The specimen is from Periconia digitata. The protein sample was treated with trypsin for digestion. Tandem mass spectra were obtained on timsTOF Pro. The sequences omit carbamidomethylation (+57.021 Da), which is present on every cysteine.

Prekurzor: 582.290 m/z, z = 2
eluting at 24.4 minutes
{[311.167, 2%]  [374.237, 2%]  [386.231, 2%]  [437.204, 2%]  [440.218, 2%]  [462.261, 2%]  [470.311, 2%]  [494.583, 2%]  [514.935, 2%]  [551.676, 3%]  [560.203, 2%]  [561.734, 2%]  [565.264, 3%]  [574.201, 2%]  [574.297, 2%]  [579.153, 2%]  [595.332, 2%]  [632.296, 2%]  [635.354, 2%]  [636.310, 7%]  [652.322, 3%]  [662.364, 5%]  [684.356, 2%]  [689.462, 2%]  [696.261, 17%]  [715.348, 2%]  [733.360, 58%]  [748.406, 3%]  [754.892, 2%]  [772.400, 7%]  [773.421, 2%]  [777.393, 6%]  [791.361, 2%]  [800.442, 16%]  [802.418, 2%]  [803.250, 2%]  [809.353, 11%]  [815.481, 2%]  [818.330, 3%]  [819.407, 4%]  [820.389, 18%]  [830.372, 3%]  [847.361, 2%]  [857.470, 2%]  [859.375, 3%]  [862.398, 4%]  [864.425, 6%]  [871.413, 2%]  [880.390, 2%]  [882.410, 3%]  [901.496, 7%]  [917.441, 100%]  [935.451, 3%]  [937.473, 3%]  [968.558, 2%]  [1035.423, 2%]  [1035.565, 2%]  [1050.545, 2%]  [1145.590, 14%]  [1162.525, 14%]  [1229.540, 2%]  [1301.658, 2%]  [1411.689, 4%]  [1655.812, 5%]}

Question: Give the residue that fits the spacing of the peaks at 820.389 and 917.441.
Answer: Observed 97.052, residue mass 97.053, matched to proline (P).

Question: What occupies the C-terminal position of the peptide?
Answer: Arginine, i.e. R.

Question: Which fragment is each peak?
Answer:
- 437.204: y3
- 565.264: y4
- 636.310: y5
- 715.348: y6-18
- 733.360: y6
- 820.389: y7
- 917.441: y8

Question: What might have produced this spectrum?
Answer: FVPSPAQFDR
Chance of being right: 0.99
Next best: none
Likely interfering peptide: GHWEEGLASDSESIVK [z=3] - y6 662.364, y7 777.393, b7 809.353, y8 864.425, b8 880.390